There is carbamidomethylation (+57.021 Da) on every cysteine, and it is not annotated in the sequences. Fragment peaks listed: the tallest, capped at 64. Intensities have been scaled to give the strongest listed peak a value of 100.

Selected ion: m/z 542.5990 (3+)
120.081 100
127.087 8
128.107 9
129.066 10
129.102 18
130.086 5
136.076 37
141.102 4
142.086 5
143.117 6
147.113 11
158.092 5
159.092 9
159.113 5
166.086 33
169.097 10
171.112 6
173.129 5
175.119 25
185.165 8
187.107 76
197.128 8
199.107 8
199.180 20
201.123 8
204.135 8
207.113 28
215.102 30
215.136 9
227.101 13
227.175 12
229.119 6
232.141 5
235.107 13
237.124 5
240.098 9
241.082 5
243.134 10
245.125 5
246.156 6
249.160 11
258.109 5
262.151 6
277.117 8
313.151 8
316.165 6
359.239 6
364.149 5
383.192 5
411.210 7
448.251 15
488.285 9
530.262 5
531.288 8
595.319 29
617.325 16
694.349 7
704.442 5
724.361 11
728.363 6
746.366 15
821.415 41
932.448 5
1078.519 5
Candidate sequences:
1) DVVSFEQPEFSVSR 99%
PTMs: none; Formula: C72H108N18O25; Calculated mass: 1624.7733 Da; Matched intensity: 54%; Backbone bonds with an ion: 8 of 13; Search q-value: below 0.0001; Protein match: Integrin beta-4 (ITGB4, P16144); Neutral mass: 1624.775 Da; Order not fixed by the main ion series: D1-V2, V3-F5, E6-Q7, S11-V12
Assigned peaks:
120.081 100 Imm-F
127.087 8 none
128.107 9 none
129.066 10 none
129.102 18 none
130.086 5 none
136.076 37 none
141.102 4 none
142.086 5 none
143.117 6 none
147.113 11 none
158.092 5 y1-NH3
159.092 9 none
159.113 5 none
166.086 33 none
169.097 10 none
171.112 6 none
173.129 5 none
175.119 25 y1
185.165 8 none
187.107 76 a2
197.128 8 none
199.107 8 PE-CO internal
199.180 20 none
201.123 8 none
204.135 8 none
207.113 28 SF-CO internal
215.102 30 b2
215.136 9 none
227.101 13 PE internal
227.175 12 none
229.119 6 none
232.141 5 none
235.107 13 SF internal
237.124 5 none
240.098 9 EQ-H2O internal
241.082 5 none
243.134 10 none
245.125 5 y2-NH3
246.156 6 none
249.160 11 none
258.109 5 EQ internal
262.151 6 y2
277.117 8 FE internal
313.151 8 none
316.165 6 none
359.239 6 none
364.149 5 SFE internal
383.192 5 b4-H2O
411.210 7 y7++
448.251 15 y4
488.285 9 none
530.262 5 b5-H2O
531.288 8 none
595.319 29 y5
617.325 16 none
694.349 7 none
704.442 5 none
724.361 11 y6
728.363 6 none
746.366 15 none
821.415 41 y7
932.448 5 y8-NH3
1078.519 5 y9

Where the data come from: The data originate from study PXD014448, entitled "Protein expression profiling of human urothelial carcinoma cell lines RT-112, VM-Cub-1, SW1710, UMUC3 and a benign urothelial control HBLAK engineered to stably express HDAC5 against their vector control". Taxonomy: Homo sapiens. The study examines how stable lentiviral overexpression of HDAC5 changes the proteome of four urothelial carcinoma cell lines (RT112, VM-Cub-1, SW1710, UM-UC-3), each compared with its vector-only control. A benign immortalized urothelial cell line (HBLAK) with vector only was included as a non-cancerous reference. Cells lysed in urea/thiourea/CHAPS buffer, proteins stacked in acrylamide gel, in-gel trypsin digestion; label-free LC-MS on Ultimate 3000 RSLC with 2 h gradient and Q Exactive Plus, data-dependent top10; MaxQuant LFQ. Sample conditions: strain: HBLAK; material: cultured cells; genotype: empty vector control; health: benign urothelial; medium: CnT-Prime epithelial culture medium. Protein digestion was performed with trypsin. The fragments were produced by HCD.